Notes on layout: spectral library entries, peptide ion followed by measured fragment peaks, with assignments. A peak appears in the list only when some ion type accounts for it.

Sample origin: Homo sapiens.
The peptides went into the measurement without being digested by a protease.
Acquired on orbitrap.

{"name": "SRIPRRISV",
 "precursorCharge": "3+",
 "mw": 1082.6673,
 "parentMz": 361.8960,
 "mz": [118.086,205.119,227.114,244.141,431.772,710.432,727.461,749.453,840.541,949.567,966.595,979.617,1083.673],
 "intensity": [7,7,18,10,9,23,15,36,22,26,27,15,100],
 "annotation": ["y1","y2","b2-NH3","b2","b7-NH3++","y6-NH3","y6","b6-NH3","y7","b8-NH3","b8","y8-NH3","precursor"]}
Confidence: very high